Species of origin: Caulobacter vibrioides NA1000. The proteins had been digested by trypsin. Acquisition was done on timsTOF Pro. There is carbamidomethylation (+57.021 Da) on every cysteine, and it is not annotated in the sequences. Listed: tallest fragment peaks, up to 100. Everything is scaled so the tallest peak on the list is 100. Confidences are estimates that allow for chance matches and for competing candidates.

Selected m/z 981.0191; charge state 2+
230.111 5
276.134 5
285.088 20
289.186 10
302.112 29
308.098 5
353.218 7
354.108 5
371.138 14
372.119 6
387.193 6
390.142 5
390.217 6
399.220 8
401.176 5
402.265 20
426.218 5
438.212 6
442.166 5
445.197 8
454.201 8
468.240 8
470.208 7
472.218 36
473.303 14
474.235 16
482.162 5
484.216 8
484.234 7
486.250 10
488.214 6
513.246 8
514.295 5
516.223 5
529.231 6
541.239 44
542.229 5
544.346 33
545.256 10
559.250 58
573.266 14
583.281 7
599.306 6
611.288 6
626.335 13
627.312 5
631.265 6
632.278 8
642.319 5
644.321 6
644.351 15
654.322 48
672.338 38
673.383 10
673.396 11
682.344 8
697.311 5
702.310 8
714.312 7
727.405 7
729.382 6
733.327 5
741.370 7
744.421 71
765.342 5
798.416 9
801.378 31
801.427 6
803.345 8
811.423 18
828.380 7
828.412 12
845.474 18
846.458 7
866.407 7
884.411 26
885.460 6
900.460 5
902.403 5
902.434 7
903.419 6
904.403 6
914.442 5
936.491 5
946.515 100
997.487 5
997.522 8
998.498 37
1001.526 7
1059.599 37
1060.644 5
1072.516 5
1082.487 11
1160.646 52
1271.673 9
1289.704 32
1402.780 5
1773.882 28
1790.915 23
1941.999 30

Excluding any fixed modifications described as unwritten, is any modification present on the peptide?
No modification to report.

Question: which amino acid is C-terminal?
Lysine, written K.

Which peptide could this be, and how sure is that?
{"AVWDSIETITTAEAALAAK": "firm, 99%"}

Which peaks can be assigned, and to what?
946.515 -> y10+; 744.421 -> y8+; 559.250 -> b5+; 1160.646 -> y12+; 654.322 -> b6-H2O+; 541.239 -> b5-H2O+; 672.338 -> b6+; 1059.599 -> y11+; 472.218 -> b4+; 544.346 -> y6+; 1289.704 -> y13+; 801.378 -> b7+; 302.112 -> internal WD; 1773.882 -> y17-NH3+; 884.411 -> b8-H2O+; 1790.915 -> y17+; 402.265 -> y4+; 845.474 -> y9+; 473.303 -> y5+; 289.186 -> y3+; 673.383 -> y7+; 1271.673 -> y13-H2O+; 454.201 -> b4-H2O+; 727.405 -> y8-NH3+; 902.434 -> b8+; 488.214 -> internal VWDS; 997.487 -> b9-H2O+; 1402.780 -> y14+; 936.491 -> y18-H2O++

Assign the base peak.
m/z 946.515 corresponds to y10+, i.e. the last 10 residues (TTAEAALAAK), charge 1+.

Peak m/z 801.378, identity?
Identity of m/z 801.378: b7+ - the first 7 residues (AVWDSIE), charge 1+.

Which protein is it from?
FeaR-family transcriptional regulator (CCNA_00750, A0A0H3C670), residues 168 to 186.

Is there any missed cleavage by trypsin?
Zero missed sites.